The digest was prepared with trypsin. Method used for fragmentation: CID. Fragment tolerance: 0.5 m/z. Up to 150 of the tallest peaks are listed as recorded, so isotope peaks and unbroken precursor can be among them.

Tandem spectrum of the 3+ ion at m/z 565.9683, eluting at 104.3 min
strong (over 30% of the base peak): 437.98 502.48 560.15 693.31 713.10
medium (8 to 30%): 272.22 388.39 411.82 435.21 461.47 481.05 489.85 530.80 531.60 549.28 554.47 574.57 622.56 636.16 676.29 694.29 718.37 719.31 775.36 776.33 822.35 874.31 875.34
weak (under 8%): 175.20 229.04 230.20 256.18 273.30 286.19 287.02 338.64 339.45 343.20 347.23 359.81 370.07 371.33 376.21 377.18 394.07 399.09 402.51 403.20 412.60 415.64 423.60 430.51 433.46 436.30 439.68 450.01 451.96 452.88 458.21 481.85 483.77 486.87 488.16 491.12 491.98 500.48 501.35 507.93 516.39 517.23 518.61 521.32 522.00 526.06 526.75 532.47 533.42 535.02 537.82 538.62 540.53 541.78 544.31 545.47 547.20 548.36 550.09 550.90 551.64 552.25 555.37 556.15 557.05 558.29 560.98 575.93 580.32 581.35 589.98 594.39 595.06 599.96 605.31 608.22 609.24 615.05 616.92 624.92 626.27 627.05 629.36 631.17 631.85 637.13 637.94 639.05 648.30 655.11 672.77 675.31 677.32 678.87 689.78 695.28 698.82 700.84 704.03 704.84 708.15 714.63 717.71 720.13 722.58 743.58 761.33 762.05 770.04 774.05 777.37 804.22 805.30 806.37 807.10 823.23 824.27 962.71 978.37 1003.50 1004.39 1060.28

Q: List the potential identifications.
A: (tmt)-LDFIGVEGSNYPR
Certainty: near certain
Could also be: none

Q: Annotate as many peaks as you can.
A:
175.20  y1
272.22  y2
388.39  b5 2+
411.82  y7 2+
435.21  y3
436.30  y3 isotope
437.98  b6 2+
461.47  y8 2+
489.85  y9 2+
502.48  b7 2+
530.80  b8 2+
549.28  y4
550.09  y4 isotope
560.15  prec-H2O 3+
574.57  b9 2+
605.31  b3
622.56  b10-H2O 2+
636.16  y5
637.13  y5 isotope
675.31  y6-H2O
676.29  y6-NH3
693.31  y6
694.29  y6 isotope
713.10  b11 2+
718.37  b4
719.31  b4 isotope
775.36  b5
776.33  b5 isotope
805.30  y7-NH3
806.37  y7-NH3 isotope
822.35  y7
823.23  y7 isotope
978.37  y9
1003.50  b7

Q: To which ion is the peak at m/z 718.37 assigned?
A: What appears at m/z 718.37 is b4, namely the first 4 residues (LDFI), charge 1+.

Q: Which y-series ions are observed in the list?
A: y1, y2, y3, y4, y5, y6, y7, y8 and y9.

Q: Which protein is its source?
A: Ubiquitin-associated protein 2-like (Ubap2l, Q80X50), residues 236 to 248.